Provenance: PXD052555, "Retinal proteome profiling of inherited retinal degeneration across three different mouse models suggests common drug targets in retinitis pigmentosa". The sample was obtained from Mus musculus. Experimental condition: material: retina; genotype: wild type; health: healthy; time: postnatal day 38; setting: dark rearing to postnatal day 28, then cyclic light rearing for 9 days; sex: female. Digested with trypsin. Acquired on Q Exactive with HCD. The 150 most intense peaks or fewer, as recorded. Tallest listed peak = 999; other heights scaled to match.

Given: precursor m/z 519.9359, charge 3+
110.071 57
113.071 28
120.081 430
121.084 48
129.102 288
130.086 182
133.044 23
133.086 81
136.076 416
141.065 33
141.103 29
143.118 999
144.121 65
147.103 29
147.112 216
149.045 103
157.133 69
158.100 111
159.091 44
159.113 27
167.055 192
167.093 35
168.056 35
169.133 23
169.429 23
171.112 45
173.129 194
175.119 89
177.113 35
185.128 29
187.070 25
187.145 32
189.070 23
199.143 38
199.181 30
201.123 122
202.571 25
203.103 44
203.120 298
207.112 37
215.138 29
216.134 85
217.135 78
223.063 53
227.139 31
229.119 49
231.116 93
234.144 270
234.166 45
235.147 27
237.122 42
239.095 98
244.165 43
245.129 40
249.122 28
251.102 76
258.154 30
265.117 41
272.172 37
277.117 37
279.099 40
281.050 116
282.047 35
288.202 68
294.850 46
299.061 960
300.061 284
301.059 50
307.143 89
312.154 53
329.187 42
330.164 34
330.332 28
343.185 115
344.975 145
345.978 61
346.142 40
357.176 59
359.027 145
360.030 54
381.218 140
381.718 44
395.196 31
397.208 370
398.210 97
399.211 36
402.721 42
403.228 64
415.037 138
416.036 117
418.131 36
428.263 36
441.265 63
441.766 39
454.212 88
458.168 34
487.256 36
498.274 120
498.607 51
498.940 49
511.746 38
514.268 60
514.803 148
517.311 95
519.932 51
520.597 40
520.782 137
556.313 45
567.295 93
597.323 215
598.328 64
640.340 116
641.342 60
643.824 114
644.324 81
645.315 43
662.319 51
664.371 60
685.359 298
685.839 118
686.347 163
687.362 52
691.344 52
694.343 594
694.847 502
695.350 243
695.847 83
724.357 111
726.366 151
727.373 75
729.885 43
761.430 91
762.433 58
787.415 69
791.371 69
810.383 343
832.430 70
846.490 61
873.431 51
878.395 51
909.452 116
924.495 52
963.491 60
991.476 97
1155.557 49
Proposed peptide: [Carbamidomethyl]-ITRQEFESIYSK
Probability: 85%
Also possible: none
Modified residues: carbamidomethylation on the N-terminus
Elemental formula: C69H108N18O23
Monoisotopic mass: 1556.7835 Da
Share of listed intensity explained: 48%
Bond coverage: 10 of 11
Organism: Mus musculus
Residues whose order the peaks leave open: S8-I9
Fragment matches: y1 (147.112), y2 (234.144), y3 (397.208), y5 (597.323), y6 (726.366), y7 (873.431), y10 2+ (643.824), y11 2+ (694.343), b1 (171.112), b3 (428.263), b4 (556.313), b5 (685.359), b5 2+ (343.185), b6 (832.430), y1-H2O (129.102), y1-NH3 (130.086), y2-H2O (216.134), y11-NH3 2+ (685.839), a1 (143.118), a2 (244.165), p 3+ (519.932), int. SI-CO (173.129), int. SI (201.123), int. EF-CO (249.122), int. YS (251.102), int. TR (258.154), int. EF (277.117), int. ESI-H2O (312.154), int. ESI (330.164), imm. F (120.081), imm. Y (136.076), imm. F isotope (121.084), a1 isotope (144.121), y2 isotope (235.147), y3 isotope (398.210), y3 2nd isotope (399.211), y5 isotope (598.328), y10 2+ isotope (644.324), y11-NH3 2+ isotope (686.347), y11 2+ isotope (694.847), y11 2+ 2nd isotope (695.350), y11 2+ 3rd isotope (695.847), y6 isotope (727.373)